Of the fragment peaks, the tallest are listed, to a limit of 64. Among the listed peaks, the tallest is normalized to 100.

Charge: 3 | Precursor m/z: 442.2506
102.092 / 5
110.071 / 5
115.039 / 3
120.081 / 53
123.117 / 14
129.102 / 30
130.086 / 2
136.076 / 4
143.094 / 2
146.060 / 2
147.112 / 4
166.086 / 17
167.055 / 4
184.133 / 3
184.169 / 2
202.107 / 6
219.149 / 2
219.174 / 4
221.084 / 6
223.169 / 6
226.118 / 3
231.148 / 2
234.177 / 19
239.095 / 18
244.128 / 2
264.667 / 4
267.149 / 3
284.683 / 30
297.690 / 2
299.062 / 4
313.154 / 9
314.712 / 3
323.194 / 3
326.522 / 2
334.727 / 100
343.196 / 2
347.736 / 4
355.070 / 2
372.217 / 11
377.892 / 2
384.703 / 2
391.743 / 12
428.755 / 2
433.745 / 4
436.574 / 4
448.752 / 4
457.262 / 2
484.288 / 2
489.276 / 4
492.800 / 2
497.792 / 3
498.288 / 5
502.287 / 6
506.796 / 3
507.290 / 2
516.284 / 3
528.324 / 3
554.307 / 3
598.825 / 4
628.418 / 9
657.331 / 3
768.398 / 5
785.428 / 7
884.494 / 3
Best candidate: KTRANVDKVFF
Estimated confidence: near certain, 99%
Mods: none
Formula: C61H97N17O16
Calculated monoisotopic mass: 1323.7299 Da
Share of listed intensity explained: 25%
Residues the ladder does not order: T2-D7
Peak annotations: 120.081 -> F immonium, 166.086 -> y1, 313.154 -> y2, 785.428 -> b7, 498.288 -> b9-NH3^2, 768.398 -> b7-NH3, 598.825 -> y10^2, 436.574 -> precursor-NH3^3, 448.752 -> b8-NH3^2, 497.792 -> b9-H2O^2, 554.307 -> b5-NH3, 506.796 -> b9^2, 343.196 -> internal VDK, 507.290 -> b9^2 13C, 384.703 -> b7-NH3^2, 457.262 -> b8^2

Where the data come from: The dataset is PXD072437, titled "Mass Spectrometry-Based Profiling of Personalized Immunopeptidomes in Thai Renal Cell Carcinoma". Sample: Homo sapiens. Sample conditions: material: kidney tumour tissue; clinical group: renal cell carcinoma; extract: HLA class I immunopeptides (W6/32 immunoprecipitation); fraction: 3. Sample preparation did not include digestion with a protease. The instrument in this experiment was Q Exactive HF.